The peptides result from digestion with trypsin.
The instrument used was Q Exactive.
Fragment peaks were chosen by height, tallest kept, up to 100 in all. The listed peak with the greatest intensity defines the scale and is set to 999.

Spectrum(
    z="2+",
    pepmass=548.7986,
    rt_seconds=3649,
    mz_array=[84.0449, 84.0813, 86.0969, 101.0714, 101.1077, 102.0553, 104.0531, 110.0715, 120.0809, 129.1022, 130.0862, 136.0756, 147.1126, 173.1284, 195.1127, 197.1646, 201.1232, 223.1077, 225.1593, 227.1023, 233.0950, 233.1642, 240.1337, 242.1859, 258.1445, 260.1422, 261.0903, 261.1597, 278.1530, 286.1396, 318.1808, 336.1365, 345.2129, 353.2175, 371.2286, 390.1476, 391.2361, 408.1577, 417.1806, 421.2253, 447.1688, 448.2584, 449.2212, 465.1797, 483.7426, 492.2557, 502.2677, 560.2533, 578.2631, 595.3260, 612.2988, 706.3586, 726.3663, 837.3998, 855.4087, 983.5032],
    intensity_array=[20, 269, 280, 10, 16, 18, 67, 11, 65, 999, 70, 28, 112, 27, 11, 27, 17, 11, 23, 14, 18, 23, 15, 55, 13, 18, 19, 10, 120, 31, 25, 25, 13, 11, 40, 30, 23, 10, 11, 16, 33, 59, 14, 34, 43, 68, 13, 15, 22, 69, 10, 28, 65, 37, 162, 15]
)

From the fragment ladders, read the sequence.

Since the precursor at m/z 548.7986 has charge 2+, its neutral mass is 1095.583 Da.

y series, C-terminal residue first, counted from water plus a proton (19.018):
y1 147.1126: +128.0948 = K
y2 278.1530: +131.0404 = M
y3 391.2361: +113.0831 = L/I
y4 448.2584: +57.0223 = G
y5 595.3260: +147.0676 = F
y6 726.3663: +131.0403 = M
y7 855.4087: +129.0424 = E
y8 983.5032: +128.0945 = K
Remaining mass between the last y ion and MH+: 113.09 = L/I

The b series goes from the N-terminus, and its starting value is a proton (1.007):
b2 242.1859: +241.1786 = a gap consistent with K + L/I
b3 371.2286: +129.0427 = E
b4 502.2677: +131.0391 = M
b6 706.3586: +204.0909 = a gap consistent with F + G
The whole peptide (MH+ - H2O) lies 372.22 above the last b ion, matching a gap, not read here

Match = LKEMFGIMK, mass (calc.) = 1095.582 Da. Telling L from I takes more than these masses.

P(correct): 99%
Peaks accounted for: 84.0449 [imm E-H2O], 84.0813 [imm K-NH3], 86.0969 [imm L/I], 101.1077 [imm K], 102.0553 [imm E], 104.0531 [imm M], 120.0809 [imm F], 129.1022 [y1-H2O], 130.0862 [y1-NH3], 147.1126 [y1], 225.1593 [b2-NH3], 233.0950 [internal-EM-CO], 240.1337 [internal-KE-H2O], 242.1859 [b2], 258.1445 [internal-KE], 260.1422 [y2-H2O], 261.0903 [internal-EM], 278.1530 [y2], 318.1808 [internal-FGI], 336.1365 [internal-MFG], 353.2175 [b3-H2O], 371.2286 [b3], 390.1476 [internal-EMF-H2O], 391.2361 [y3], 408.1577 [internal-EMF], 448.2584 [y4], 449.2212 [internal-MFGI], 465.1797 [internal-EMFG], 483.7426 [y8-NH3++], 492.2557 [y8++], 502.2677 [b4], 595.3260 [y5], 706.3586 [b6], 726.3663 [y6], 837.3998 [y7-H2O], 855.4087 [y7], 983.5032 [y8]